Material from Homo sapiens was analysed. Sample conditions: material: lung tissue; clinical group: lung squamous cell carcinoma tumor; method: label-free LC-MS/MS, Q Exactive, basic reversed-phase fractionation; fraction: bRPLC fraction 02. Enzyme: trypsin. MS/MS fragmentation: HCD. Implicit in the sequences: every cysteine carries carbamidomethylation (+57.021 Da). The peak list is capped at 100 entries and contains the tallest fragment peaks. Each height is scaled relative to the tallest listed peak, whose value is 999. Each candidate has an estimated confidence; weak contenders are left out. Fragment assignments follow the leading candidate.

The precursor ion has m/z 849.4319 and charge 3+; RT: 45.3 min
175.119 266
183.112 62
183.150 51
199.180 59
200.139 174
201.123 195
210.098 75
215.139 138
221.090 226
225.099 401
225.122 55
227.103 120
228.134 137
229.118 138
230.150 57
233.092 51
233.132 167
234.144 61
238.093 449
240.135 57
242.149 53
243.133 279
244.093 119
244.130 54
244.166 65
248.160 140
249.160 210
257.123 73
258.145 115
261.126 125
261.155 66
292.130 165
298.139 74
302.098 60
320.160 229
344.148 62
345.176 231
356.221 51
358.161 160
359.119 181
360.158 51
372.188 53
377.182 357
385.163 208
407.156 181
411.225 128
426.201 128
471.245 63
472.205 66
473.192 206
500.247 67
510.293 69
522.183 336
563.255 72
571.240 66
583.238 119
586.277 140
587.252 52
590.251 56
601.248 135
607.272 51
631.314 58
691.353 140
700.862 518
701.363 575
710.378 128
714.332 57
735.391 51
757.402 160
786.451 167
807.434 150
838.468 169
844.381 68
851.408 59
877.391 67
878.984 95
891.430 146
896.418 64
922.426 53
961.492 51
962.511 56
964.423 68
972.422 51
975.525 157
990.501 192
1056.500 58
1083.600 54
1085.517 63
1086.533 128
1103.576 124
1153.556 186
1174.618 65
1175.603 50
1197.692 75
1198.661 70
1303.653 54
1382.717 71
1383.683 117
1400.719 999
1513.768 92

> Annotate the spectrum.
- y2, 248.160
- y3, 411.225
- y4, 510.293
- y6, 710.378
- y7, 838.468
- y8, 975.525
- y9, 1103.576
- y10, 1174.618
- y11, 1303.653
- y12, 1400.719
- y12++, 700.862
- y13++, 757.402
- b2, 320.160
- b3, 377.182
- b5, 563.255
- y2-H2O, 230.150
- y12-H2O, 1382.717
- y12-NH3, 1383.683
- int GAD, 244.093
- int YGA, 292.130
- int PEA, 298.139
- int ADD, 302.098
- int DDI, 344.148
- int IEL, 356.221
- int DIE, 358.161
- int GADD, 359.119
- int YGAD, 407.156
- int PEAQ, 426.201
- int DIEL, 471.245
- int PEAQHK, 691.353
- y12++ 13C, 701.363

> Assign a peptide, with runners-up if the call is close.
[+43.0058]-IYGADDIELLPEAQHKAEVYTK (99%)
Another precursor seems to contribute: SGVQQLIQYYQDQK, 2+, precursor 849.43. Ions: b3 244.130, b4 372.188, b5 500.247, y6 844.381